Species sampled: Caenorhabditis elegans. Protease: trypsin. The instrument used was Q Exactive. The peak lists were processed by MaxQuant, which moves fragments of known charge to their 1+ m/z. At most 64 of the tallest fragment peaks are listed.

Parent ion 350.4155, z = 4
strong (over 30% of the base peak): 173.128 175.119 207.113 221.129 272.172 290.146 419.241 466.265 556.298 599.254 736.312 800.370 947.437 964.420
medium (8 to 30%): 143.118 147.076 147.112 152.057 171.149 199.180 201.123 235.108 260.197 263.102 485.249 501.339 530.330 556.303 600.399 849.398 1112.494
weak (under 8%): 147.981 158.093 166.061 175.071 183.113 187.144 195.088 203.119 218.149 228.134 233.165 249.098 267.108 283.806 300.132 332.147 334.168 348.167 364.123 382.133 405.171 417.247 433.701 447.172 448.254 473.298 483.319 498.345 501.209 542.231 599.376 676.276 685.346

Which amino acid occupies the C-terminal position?
It is arginine (R).

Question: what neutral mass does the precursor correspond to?
The neutral mass is 1397.633 Da, from (m/z − 1.00728) × 4.

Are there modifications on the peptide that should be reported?
The answer is no.

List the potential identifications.
SSLFDIHGHDDR
Chance of being right: 99%

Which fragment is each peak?
a2 = 147.08, y1-NH3 = 158.09, b2 = 175.07, y1 = 175.12, y4-NH3++ = 263.10, y7+++ = 283.81, y2 = 290.15, y5++ = 300.13, int. HGH = 332.15, y3 = 405.17, int. HGHD = 447.17, y4 = 542.23, y5 = 599.25, y6 = 736.31, y7 = 849.40, y8 = 964.42